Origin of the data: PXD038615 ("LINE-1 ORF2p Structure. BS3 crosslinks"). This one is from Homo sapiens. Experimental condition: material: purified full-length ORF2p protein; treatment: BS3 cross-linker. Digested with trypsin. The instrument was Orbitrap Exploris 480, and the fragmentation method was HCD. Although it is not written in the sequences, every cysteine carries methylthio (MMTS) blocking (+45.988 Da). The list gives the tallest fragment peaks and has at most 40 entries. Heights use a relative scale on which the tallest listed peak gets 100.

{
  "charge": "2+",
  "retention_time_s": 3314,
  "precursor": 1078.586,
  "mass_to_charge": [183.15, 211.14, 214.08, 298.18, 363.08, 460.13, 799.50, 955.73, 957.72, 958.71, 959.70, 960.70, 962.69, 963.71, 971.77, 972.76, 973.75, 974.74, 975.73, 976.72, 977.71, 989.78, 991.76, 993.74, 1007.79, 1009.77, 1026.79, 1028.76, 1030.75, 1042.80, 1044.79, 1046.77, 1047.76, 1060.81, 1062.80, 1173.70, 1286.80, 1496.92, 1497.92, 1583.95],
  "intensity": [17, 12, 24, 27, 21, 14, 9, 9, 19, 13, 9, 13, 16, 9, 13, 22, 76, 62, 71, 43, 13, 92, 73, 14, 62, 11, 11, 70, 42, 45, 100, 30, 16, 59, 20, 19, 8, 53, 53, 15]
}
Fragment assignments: 214.08 is b(2) | 363.08 is b(3) | 460.13 is b(4) | 799.50 is y(7) | 1173.70 is y(10) | 1496.92 is y(13) | 1497.92 is y(13) M+1 | 1583.95 is y(14)
Possible peptides:
1. (fo)-QGCPLSPLLFNIVLEVLAR | low
Neutral mass: 2155.157 Da